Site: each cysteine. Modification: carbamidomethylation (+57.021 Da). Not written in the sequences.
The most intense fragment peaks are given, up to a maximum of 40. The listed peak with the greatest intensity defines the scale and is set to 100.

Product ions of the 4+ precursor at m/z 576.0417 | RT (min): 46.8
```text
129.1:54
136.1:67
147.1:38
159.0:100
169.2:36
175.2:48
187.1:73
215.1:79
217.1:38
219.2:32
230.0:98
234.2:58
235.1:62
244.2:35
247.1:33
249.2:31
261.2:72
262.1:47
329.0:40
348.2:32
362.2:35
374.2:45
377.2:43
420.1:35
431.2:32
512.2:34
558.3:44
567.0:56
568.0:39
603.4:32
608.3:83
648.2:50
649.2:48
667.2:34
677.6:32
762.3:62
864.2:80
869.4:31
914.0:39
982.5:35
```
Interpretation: VDNFVANHLATHTWSPHLNK
Reliability: near certain
Molecular formula: C104H153N31O29
Mass error: -3.2 ppm
Backbone bonds with an ion: 7 of 19
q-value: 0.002
Protein: Biorientation of chromosomes in cell division protein 1-like 1 (BOD1L1, Q8NFC6)
Location: 91-110
Protein's organism: Homo sapiens
Neutral mass: 2300.138 Da
Marked peaks: immonium W at 159.0, y5 at 608.3, y15^2 at 864.2, b2 at 215.1, a2 at 187.1, y2 at 261.2, y1-18 at 129.1, y3 at 374.2, y1 at 147.1, y8 at 982.5

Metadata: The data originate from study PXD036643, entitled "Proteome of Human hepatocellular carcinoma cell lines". Species of origin: Homo sapiens. Conditions of this sample: run type: fraction series; strain: HCCLM3; material: cultured cells; health: hepatocellular carcinoma; medium: DMEM with 10% fetal bovine serum; extract: whole-cell lysate tryptic peptides, high-pH reversed-phase fractionated; fraction: 1. The protease here was trypsin. MS/MS on Q Exactive HF, fragmentation by HCD. Fragment masses are of low resolution, good to about 0.5 m/z.